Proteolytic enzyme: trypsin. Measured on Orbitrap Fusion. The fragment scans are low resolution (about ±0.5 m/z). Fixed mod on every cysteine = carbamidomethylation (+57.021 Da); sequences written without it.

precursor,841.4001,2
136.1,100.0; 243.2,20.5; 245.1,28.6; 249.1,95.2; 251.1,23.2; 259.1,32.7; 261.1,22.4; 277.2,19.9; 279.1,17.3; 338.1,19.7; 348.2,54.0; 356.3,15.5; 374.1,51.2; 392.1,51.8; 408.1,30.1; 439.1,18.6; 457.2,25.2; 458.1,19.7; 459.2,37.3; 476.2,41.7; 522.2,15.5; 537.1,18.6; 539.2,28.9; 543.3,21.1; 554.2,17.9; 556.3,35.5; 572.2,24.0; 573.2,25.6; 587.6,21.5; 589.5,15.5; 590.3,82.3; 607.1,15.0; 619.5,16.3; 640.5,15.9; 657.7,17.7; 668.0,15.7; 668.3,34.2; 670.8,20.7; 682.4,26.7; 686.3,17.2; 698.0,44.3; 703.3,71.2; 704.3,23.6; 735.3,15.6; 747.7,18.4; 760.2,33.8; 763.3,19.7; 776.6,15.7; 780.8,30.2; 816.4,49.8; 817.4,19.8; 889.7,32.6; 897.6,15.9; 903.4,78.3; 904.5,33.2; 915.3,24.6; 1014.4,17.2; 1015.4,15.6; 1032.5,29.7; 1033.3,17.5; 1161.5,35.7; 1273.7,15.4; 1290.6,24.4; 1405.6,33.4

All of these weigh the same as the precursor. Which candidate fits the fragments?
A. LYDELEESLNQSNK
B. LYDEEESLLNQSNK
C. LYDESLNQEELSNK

Option B. Count the b and y ions that match: 11 for A, 13 for B and 9 for C.

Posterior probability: 99%
Peak assignments: 261.1 -> y2 | 348.2 -> y3 | 476.2 -> y4 | 590.3 -> y5 | 703.3 -> y6 | 816.4 -> y7 | 903.4 -> y8 | 1032.5 -> y9 | 1161.5 -> y10 | 1290.6 -> y11 | 1405.6 -> y12 | 277.2 -> b2 | 392.1 -> b3 | 243.2 -> y2-H2O | 459.2 -> y4-NH3 | 573.2 -> y5-NH3 | 686.3 -> y6-NH3 | 259.1 -> b2-H2O | 374.1 -> b3-H2O | 249.1 -> a2 | 572.2 -> y5-H2O or y10-H2O^2+ | 136.1 -> Imm-Y | 704.3 -> y6 13C | 817.4 -> y7 13C | 904.5 -> y8 13C | 1033.3 -> y9 13C